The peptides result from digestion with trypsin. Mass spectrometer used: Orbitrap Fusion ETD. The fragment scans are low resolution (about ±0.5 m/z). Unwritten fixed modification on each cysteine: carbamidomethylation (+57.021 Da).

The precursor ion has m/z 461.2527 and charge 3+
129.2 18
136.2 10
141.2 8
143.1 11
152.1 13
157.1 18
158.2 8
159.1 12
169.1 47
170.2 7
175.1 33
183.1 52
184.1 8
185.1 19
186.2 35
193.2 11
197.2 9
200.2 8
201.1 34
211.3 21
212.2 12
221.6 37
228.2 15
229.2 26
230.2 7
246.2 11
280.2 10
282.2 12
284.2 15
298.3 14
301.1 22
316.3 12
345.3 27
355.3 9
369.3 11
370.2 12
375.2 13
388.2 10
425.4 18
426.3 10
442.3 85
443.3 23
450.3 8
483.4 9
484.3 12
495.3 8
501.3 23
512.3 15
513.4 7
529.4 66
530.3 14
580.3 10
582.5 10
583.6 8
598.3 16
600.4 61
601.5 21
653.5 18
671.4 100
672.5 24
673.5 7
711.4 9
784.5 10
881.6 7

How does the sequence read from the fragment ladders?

The precursor m/z of 461.2527 at charge 3+ translates to a neutral mass of 1380.736 Da.

We read the y series from the C-terminus, starting from water plus a proton (19.018):
y1 175.1: +156.1 = R
y2 246.2: +71.1 = A
y3 345.3: +99.1 = V
y4 442.3: +97.0 = P
y5 529.4: +87.1 = S
y6 600.4: +71.0 = A
y7 671.4: +71.0 = A
y8 784.5: +113.1 = L/I
y9 881.6: +97.1 = P
Last y ion to whole peptide (MH+): 500.1 = a gap, left open

The b ladder begins at 1.007 (a proton) and is read from the N-terminus:
b2 186.2: +185.2 = a gap (could be A + N, or G + K/Q, in either order)
b3 301.1: +114.9 = D
b5 501.3: +200.2 = a gap (could be A + E, or L/I + S, or T + V, in either order)
b6 598.3: +97.0 = P
b7 711.4: +113.1 = L/I

What the steps support is [185.2 Da]D[200.2 Da]PLAASPVAR; they leave the rest open. L is written for L/I.

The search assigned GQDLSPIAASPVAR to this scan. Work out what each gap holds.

GQ weighs 185.080, for the gap of 185.2.
LS weighs 200.116, for the gap of 200.2.
Peptide mass: 1380.736 Da (calculated).

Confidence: 98%
Assigned peaks:
- y1, 175.1
- y2, 246.2
- y3, 345.3
- y4, 442.3
- y4²⁺, 221.6
- y5, 529.4
- y6, 600.4
- y7, 671.4
- y8, 784.5
- y9, 881.6
- b2, 186.2
- b3, 301.1
- b5, 501.3
- b6, 598.3
- b7, 711.4
- y1-H2O, 157.1
- y2-H2O, 228.2
- y2-NH3, 229.2
- y5-NH3, 512.3
- b2-NH3, 169.1
- b3-NH3, 284.2
- b6-H2O, 580.3
- y4 M+1, 443.3
- y5-NH3 M+1, 513.4
- y5 M+1, 530.3
- y6 M+1, 601.5
- y7 M+1, 672.5